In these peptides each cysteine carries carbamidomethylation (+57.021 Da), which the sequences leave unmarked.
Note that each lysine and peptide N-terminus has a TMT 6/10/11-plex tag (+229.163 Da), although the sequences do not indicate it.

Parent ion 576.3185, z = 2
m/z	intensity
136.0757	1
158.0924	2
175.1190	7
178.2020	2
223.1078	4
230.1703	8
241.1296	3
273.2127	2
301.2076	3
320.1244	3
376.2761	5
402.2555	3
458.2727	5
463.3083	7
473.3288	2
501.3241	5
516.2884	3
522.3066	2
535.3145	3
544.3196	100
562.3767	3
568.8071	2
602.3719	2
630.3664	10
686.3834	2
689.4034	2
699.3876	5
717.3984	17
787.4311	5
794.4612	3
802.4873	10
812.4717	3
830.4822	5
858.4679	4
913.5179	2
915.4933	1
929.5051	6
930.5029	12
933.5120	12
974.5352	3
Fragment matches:
  175.1190 y1 +R
  301.2076 b1 +A
  402.2555 b2 +T
  501.3241 b3 +V
  630.3664 b4 +E
  717.3984 b5 +S
  830.4822 b6 +I
  158.0924 y1-17
  458.2727 y4-64
  686.3834 y6-64
  787.4311 y7-64
  699.3876 b5-18
  812.4717 b6-18
  913.5179 b7-64
  273.2127 a1
  473.3288 a3
  602.3719 a4
  689.4034 a5
  802.4873 a6
  544.3196 p-64^2
  230.1703 cleaved tag
Sequence: ATVESIM[Oxidation]R
Match confidence: very strong
Mods: oxidation on M7 | Theoretical neutral mass: 1150.6219 Da | Explained intensity: 71% | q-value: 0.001 | Measured neutral mass: 1150.622 Da | Stretches of unproven order: none

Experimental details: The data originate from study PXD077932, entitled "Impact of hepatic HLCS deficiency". The sample was taken from Mus musculus. Digested with trypsin. The instrument in this experiment was Orbitrap Fusion Lumos; ions were fragmented by HCD.